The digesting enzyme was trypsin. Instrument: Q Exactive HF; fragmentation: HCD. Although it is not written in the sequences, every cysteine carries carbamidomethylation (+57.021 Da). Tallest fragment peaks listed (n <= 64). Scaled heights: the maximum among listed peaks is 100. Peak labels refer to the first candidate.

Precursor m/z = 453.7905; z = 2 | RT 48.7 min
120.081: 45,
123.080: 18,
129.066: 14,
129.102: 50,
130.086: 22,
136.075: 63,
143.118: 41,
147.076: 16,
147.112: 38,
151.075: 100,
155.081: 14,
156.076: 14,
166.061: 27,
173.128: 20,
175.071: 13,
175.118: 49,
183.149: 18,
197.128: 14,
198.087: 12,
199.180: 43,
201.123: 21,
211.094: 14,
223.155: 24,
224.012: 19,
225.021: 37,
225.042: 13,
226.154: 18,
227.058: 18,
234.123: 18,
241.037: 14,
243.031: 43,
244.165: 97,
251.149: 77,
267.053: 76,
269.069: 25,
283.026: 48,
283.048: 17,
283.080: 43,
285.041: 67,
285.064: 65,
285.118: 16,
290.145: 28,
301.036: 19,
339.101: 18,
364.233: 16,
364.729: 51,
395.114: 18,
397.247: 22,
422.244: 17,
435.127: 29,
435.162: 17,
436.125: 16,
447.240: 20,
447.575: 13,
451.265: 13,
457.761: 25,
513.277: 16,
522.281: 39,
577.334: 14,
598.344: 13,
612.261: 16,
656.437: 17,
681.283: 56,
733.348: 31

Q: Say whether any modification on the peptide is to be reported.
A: No modifications to list.

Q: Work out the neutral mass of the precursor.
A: Evaluating 2 × (m/z − 1.00728) gives 905.566 Da.

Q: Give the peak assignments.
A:
| m/z | ion |
|---|---|
| 147.112 | y1 +K |
| 244.165 | y2 +P |
| 656.437 | y6 |
| 397.247 | y7²⁺ +H |
| 251.149 | b2 +LH |
| 364.233 | b3 +L |
| 451.265 | b4 +S |
| 129.102 | y1-H2O |
| 130.086 | y1-NH3 |
| 226.154 | y2-H2O |
| 223.155 | a2 |

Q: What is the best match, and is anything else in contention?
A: LHLSIVPK
Confidence: 0.99
Not ruled out: none

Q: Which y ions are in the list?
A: y1, y2, y6 and y7.